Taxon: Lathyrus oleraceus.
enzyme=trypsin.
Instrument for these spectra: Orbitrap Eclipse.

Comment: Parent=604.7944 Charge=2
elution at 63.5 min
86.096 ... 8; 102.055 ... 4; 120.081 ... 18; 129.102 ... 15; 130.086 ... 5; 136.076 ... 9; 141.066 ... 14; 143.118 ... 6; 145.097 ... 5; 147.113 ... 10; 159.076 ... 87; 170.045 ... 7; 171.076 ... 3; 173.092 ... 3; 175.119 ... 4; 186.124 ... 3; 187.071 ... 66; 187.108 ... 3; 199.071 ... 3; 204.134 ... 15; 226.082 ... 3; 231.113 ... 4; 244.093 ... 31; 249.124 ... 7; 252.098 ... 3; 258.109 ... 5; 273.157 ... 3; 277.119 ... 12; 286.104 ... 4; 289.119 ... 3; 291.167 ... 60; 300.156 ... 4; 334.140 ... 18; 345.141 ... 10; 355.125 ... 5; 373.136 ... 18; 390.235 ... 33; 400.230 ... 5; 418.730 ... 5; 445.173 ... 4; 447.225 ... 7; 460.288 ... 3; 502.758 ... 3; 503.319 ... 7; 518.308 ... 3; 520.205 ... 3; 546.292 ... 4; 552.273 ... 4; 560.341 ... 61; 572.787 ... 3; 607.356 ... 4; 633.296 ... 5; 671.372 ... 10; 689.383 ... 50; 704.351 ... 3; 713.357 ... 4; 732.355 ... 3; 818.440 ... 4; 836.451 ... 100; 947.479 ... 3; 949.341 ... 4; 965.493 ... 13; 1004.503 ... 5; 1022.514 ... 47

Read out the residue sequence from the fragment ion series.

The precursor ion (m/z 604.7944, charge 2+) has a neutral mass of 1207.574 Da.

y series from the C-terminal end, starting value H2O + H+ (19.018):
y1 147.113: +128.095 = K
y2 204.134: +57.021 = G
y3 291.167: +87.033 = S
y4 390.235: +99.068 = V
y5 503.319: +113.084 = L/I
y6 560.341: +57.022 = G
y7 689.383: +129.042 = E
y8 836.451: +147.068 = F
y9 965.493: +129.042 = E
y10 1022.514: +57.021 = G
Going from the last y ion to the whole peptide (MH+): 186.07 = possibly W, or A + D, or E + G

b series, read from the N-terminus, beginning at a proton (1.007):
b? 187.071: +186.064 = possibly W, or A + D, or E + G
b? 244.093: +57.022 = G
b? 373.136: +129.043 = E
b? 520.205: +147.069 = F

Sequence with mass gaps: [gap 186.064]GEFEGLVSGK. L is written for L/I.

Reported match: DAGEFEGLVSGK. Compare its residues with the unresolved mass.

The gap of 186.064 is DA, calculated 186.064.
Its calculated mass is 1207.572 Da, and the precursor gives 1207.574.

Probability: 99%
Marked peaks: 86.096 is immonium L/I, 102.055 is immonium E, 120.081 is immonium F, 129.102 is y1-H2O, 130.086 is y1-NH3, 147.113 is y1, 159.076 is a2, 186.124 is y2-H2O, 187.071 is b2, 187.108 is y2-NH3, 204.134 is y2, 226.082 is b3-H2O, 244.093 is b3, 249.124 is int. EF-CO, 258.109 is int. AGE, 273.157 is y3-H2O, 277.119 is int. EF, 291.167 is y3, 300.156 is int. EGL, 334.140 is int. GEF, 345.141 is a4, 355.125 is b4-H2O, 373.136 is b4, 390.235 is y4, 418.730 is y8²⁺, 447.225 is int. FEGL, 502.758 is y10-H2O²⁺, 503.319 is y5, 520.205 is b5, 560.341 is y6, 671.372 is y7-H2O, 689.383 is y7, 818.440 is y8-H2O, 836.451 is y8, 947.479 is y9-H2O, 965.493 is y9, 1004.503 is y10-H2O, 1022.514 is y10